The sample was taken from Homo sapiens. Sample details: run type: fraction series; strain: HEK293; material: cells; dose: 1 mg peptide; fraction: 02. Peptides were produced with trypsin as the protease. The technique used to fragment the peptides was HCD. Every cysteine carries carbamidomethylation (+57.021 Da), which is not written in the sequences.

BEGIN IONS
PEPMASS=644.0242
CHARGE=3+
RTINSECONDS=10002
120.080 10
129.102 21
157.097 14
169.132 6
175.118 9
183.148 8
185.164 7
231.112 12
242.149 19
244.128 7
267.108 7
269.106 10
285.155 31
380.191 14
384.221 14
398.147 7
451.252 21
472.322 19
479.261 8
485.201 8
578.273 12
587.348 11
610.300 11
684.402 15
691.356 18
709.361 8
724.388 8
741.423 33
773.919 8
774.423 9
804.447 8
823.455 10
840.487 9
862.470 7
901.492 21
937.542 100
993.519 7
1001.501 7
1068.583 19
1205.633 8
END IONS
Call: [+43.0058]-LQVVLEHMPVGPDAILR (99%)
Modified residues: carbamylation on the N-terminus; Calculated monoisotopic mass: 1929.0506 Da; Cleavages seen: 13 of 16; Protein: Large proline-rich protein BAG6 (BAG6, P46379); Residues whose order the peaks leave open: L5-E6, A14-L16
Fragment matches:
175.12 y1
472.32 y4
587.35 y5
684.40 y6
741.42 y7
840.49 y8
937.54 y9
1068.58 y10
1205.63 y11
724.39 y13^2
773.92 y14^2
823.46 y15^2
157.10 b1
285.16 b2
384.22 b3
862.47 b7
993.52 b8
129.10 a1
267.11 internal EH
269.11 internal HM
380.19 internal LEH
398.15 internal EHM
479.26 internal VLEH
774.42 y14^2 iso1